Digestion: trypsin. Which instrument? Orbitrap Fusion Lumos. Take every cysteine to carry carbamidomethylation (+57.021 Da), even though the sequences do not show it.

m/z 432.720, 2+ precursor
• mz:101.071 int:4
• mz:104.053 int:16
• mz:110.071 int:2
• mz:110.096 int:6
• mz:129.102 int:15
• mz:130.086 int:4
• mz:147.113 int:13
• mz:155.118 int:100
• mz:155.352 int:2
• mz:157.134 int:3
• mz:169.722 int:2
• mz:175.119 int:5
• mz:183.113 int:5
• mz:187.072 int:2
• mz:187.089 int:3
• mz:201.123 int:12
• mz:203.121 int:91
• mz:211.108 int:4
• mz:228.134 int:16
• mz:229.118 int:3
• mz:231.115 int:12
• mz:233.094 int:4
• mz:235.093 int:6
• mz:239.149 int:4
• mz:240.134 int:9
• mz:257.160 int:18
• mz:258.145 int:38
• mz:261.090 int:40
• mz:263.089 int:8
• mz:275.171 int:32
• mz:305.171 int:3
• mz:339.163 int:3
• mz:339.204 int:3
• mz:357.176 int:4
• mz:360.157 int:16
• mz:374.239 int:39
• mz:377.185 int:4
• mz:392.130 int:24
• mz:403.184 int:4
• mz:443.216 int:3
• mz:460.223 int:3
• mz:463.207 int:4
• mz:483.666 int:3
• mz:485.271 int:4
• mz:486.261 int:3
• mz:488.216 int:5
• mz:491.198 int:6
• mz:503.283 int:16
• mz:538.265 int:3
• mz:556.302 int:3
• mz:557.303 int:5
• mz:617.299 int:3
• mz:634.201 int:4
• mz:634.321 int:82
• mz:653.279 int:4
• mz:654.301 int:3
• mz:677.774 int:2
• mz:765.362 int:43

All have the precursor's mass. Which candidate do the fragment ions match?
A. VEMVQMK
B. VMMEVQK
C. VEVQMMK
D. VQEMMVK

B fits best.

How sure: 0.99
Assignments:
Imm-Q: 101.071
Imm-M: 104.053
y1-H2O: 129.102
y1-NH3: 130.086
y1: 147.113
int(EV-CO): 201.123
a2: 203.121
int(EV-H2O): 211.108
int(VQ): 228.134
int(EV): 229.118
b2: 231.115
int(ME-CO): 233.094
int(MM-CO): 235.093
y2-H2O: 257.160
y2-NH3: 258.145
int(ME): 261.090
int(MM): 263.089
y2: 275.171
int(EVQ-H2O): 339.163
int(EVQ): 357.176
int(MEV): 360.157
y3: 374.239
int(MME): 392.130
a4: 463.207
y4-H2O: 485.271
int(MEVQ): 488.216
b4: 491.198
y4: 503.283
y5-NH3: 617.299
y5: 634.321
y6: 765.362